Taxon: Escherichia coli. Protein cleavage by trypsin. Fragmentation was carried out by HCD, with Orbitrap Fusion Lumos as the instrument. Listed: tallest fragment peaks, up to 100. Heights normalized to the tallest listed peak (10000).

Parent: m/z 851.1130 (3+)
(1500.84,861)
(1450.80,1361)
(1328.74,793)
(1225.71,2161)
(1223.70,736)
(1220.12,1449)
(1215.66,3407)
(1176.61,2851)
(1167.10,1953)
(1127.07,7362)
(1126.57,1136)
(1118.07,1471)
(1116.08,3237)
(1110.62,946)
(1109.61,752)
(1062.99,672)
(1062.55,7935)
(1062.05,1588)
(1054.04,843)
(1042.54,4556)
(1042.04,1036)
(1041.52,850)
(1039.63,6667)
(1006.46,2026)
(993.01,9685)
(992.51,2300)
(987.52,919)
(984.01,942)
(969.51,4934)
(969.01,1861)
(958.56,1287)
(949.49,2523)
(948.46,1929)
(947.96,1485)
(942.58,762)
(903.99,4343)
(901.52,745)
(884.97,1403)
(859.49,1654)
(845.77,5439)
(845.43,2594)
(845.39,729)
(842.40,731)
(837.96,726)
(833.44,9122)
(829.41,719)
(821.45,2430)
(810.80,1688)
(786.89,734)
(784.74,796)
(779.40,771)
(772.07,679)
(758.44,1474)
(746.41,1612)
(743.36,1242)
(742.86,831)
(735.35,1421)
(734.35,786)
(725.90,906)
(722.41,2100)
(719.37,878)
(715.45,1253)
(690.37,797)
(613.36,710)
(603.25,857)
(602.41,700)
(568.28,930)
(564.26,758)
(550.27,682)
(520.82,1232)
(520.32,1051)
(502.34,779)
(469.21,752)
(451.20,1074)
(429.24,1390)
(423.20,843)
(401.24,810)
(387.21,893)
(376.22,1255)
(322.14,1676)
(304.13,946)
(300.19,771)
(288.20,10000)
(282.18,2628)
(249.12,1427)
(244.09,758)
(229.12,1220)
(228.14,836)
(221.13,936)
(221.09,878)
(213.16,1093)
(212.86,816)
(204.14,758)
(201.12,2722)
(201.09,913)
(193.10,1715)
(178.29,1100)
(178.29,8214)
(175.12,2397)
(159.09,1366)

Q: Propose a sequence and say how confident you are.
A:
1. LSVEWMNELSHWPNLNVLLTR: 99%

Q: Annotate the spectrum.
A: 159.09 is imm. W, 175.12 is y1, 201.12 is b2, 282.18 is b3-18, 300.19 is b3, 401.24 is a4, 429.24 is b4, 502.34 is y4, 520.32 is y9(2+), 520.82 is y9(2+)+i, 613.36 is y10(2+), 715.45 is y6, 837.96 is y14-17(2+), 845.43 is precursor-17(3+), 845.77 is precursor-17(3+)+i, 942.58 is y8, 969.01 is y16(2+), 1039.63 is y9, 1062.05 is y17(2+), 1118.07 is y18-17(2+), 1126.57 is y18(2+), 1167.10 is y19-18(2+), 1225.71 is y10